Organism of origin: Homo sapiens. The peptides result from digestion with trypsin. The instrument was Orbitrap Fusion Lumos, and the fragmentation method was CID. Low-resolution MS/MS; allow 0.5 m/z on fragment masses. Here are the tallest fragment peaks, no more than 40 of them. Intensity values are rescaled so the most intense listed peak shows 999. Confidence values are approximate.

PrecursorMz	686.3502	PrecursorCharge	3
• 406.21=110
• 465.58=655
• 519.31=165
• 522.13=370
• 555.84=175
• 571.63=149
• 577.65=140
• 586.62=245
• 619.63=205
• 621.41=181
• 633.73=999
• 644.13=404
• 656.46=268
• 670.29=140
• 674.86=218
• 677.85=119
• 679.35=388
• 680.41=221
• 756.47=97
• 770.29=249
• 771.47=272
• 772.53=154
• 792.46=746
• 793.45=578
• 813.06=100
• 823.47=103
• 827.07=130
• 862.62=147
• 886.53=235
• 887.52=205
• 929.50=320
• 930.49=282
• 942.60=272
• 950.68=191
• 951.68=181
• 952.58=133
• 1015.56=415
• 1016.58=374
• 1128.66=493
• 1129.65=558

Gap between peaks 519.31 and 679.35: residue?
The residue matching the gap of 160.04 is cysteine (C) with carbamidomethylation, residue mass 160.03.

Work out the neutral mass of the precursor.
In daltons, 2056.029, from (m/z − 1.00728) × 3.

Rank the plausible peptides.
(tmt)-LLAEDDELHLC(cam)LAC(cam)R
Certainty: firm, 99%
Next best: -

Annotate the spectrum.
406.21 = y3 | 465.58 = y7++ | 519.31 = y4 | 522.13 = y8++ | 555.84 = b8-H2O++ | 586.62 = y9++ | 633.73 = b9++ | 644.13 = y10++ | 656.46 = b4 | 679.35 = y5 | 680.41 = y5 iso1 | 770.29 = b11++ | 771.47 = b5 | 772.53 = b5 iso1 | 792.46 = y6 | 886.53 = b6 | 929.50 = y7 | 1015.56 = b7 | 1128.66 = b8

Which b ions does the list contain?
b4, b5, b6, b7, b8, b9 and b11.

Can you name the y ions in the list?
y3, y4, y5, y6, y7, y8, y9 and y10.

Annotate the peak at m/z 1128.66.
The signal at m/z 1128.66 corresponds to b8, namely the first 8 residues (LLAEDDEL), charge 1+.

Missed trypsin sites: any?
Count: 0.